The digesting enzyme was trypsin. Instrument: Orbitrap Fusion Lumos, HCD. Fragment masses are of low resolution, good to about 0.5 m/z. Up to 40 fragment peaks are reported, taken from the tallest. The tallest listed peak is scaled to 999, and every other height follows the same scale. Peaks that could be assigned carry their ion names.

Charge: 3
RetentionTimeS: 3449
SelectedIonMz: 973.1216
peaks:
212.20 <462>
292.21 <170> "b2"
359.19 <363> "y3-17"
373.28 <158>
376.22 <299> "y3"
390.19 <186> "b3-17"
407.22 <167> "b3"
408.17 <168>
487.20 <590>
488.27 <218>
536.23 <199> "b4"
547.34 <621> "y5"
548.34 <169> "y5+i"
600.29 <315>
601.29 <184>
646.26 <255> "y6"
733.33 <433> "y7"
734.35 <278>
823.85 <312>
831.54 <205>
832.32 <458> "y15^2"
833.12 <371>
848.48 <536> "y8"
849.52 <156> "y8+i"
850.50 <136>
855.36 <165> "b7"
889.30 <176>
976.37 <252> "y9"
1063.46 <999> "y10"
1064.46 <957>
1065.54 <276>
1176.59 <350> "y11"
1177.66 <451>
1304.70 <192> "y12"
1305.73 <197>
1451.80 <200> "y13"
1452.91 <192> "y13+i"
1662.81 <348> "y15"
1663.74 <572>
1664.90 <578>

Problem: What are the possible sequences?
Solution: YQDEYGVSSIIPNFQISQDSVGNSNR, high, 99%

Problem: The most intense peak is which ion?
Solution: The peak at m/z 1063.46 is y10: the last 10 residues (SQDSVGNSNR), charge 1+.

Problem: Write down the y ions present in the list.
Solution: y3, y5, y6, y7, y8, y9, y10, y11, y12, y13 and y15.

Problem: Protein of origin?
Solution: E3 ubiquitin-protein ligase RNF138 (RNF138, Q8WVD3, Homo sapiens), residues 108 to 133.